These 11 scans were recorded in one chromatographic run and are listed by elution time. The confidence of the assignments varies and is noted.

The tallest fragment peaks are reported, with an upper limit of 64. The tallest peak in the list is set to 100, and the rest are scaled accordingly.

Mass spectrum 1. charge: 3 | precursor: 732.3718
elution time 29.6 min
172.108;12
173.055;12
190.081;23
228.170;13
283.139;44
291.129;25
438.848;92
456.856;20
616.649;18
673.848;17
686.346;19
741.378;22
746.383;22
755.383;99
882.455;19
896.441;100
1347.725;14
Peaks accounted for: no assignments
Interpretation: not identified
Observed mass: 2194.094 Da

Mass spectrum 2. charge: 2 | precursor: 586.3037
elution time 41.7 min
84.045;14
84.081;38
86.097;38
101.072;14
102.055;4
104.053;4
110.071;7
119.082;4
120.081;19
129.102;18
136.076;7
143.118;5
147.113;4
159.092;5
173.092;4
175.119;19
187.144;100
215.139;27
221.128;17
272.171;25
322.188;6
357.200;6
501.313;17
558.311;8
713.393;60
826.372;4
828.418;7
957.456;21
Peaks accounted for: 175.119 -> y1 +R | 501.313 -> y4 +LNV | 713.393 -> y6 +PD | 357.200 -> y6(2+) | 828.418 -> y7 +D | 957.456 -> y8 +E | 215.139 -> b2 +TL | 187.144 -> a2 | 84.045 -> imm. E-H2O | 86.097 -> imm. L/I | 102.055 -> imm. E
Interpretation: TLEDPDLNVR, 0.80
Observed mass: 1170.593 Da

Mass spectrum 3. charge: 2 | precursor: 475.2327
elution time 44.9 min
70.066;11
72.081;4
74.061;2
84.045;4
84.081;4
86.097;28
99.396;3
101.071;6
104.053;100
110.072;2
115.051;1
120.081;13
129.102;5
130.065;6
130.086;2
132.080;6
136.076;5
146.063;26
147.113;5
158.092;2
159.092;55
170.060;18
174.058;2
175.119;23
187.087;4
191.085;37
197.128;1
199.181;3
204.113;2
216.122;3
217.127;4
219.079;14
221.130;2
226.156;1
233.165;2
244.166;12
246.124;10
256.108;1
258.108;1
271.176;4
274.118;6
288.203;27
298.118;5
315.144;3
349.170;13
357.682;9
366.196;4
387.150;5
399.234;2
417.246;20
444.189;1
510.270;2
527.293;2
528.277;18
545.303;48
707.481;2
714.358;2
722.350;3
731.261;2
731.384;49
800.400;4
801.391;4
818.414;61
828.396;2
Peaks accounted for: 175.119 -> y1 +R | 288.203 -> y2 +L | 417.246 -> y3 +E | 545.303 -> y4 +Q | 731.384 -> y5 +W | 366.196 -> y5(2+) | 818.414 -> y6 +S | 219.079 -> b2 +MS | 158.092 -> y1-NH3 | 271.176 -> y2-NH3 | 399.234 -> y3-H2O | 527.293 -> y4-H2O | 528.277 -> y4-NH3 | 714.358 -> y5-NH3 | 357.682 -> y5-NH3(2+) | 800.400 -> y6-H2O | 801.391 -> y6-NH3 | 387.150 -> b3-H2O | 191.085 -> a2 | 246.124 -> int(SW-CO) | 256.108 -> int(SW-H2O) | 258.108 -> int(QE) | 274.118 -> int(SW) | 315.144 -> int(WQ) | 444.189 -> int(WQE) | 84.045 -> imm. E-H2O | 86.097 -> imm. L/I | 101.071 -> imm. Q | 104.053 -> imm. M | 159.092 -> imm. W
Interpretation: MSWQELR, 0.98
Bonds covered: 6 of 6 | Observed mass: 948.451 Da

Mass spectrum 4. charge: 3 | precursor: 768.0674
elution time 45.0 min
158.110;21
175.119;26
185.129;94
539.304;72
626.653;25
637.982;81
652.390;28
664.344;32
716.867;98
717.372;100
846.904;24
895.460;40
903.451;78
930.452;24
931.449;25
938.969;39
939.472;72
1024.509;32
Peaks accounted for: no assignments
Interpretation: no reliable match
Observed mass: 2301.180 Da

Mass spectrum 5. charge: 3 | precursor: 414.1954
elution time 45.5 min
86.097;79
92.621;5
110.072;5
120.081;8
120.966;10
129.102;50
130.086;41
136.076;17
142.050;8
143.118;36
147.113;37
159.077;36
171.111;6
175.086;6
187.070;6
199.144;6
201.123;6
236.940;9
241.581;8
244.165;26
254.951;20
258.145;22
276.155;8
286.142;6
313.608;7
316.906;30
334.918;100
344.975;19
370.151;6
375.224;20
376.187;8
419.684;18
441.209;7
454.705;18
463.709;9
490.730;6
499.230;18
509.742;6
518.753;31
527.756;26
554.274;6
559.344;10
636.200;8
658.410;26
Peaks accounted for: no assignments
Interpretation: no confident match
Observed mass: 1239.564 Da

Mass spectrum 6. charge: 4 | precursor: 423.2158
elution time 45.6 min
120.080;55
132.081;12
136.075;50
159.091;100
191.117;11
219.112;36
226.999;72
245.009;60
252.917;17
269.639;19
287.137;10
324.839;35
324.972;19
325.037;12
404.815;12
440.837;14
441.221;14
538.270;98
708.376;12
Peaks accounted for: 441.221 -> y3 +HER | 538.270 -> y4 +P | 269.639 -> y4(2+) | 708.376 -> y6 +AV | 287.137 -> y2-NH3 | 191.117 -> int(FA-CO) | 219.112 -> int(FA) | 120.080 -> imm. F | 136.075 -> imm. Y | 159.091 -> imm. W
Interpretation: DKLEYWFAVPHER, 0.75
Observed mass: 1688.834 Da

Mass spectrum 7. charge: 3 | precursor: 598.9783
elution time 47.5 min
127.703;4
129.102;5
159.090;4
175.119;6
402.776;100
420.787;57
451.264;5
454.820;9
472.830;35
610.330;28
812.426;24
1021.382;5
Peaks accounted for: 175.119 -> y1 +R | 451.264 -> y3 +IY | 812.426 -> y6 +PTY | 610.330 -> b6
Interpretation: DIRPGAPFEPTYIYR, 0.90
Bonds covered: 4 of 14 | Observed mass: 1793.913 Da

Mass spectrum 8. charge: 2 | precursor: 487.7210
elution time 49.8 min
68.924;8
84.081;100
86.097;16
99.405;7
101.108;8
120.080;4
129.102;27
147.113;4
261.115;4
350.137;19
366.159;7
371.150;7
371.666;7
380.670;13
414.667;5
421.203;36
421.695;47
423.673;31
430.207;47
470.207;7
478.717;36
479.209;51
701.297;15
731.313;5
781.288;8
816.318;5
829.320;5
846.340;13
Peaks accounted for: no assignments
Interpretation: no confident match
Observed mass: 973.427 Da

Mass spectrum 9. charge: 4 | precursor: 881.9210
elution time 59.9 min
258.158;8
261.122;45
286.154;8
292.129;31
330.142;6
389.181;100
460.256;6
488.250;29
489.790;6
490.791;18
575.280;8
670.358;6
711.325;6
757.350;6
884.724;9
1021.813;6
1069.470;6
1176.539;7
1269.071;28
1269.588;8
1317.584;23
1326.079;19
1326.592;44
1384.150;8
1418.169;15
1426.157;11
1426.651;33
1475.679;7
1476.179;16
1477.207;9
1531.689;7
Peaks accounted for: no assignments
Interpretation: unknown
Observed mass: 3523.655 Da

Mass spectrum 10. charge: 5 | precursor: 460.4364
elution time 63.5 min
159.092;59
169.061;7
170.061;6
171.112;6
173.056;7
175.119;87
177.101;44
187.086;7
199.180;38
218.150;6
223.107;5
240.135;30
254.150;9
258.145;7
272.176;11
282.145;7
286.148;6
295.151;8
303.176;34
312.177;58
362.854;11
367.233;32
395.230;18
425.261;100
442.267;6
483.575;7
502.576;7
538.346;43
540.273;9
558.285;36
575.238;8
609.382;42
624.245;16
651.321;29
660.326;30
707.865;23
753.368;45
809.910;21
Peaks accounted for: no assignments
Interpretation: unassigned
Observed mass: 2297.146 Da

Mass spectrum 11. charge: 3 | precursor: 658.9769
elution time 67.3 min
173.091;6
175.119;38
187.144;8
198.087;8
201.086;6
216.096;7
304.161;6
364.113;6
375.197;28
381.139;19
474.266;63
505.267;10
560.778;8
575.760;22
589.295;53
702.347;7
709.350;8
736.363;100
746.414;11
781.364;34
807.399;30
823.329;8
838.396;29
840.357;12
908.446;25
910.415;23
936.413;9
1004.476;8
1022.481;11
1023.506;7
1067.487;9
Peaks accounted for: no assignments
Interpretation: no reliable match
Observed mass: 1973.909 Da

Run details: In terms of species, the sample is from Xenopus laevis. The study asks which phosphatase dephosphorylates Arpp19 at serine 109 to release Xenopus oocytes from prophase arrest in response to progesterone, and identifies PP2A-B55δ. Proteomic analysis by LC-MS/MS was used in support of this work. Enzyme: trypsin. Mass spectrometer: Q Exactive Plus.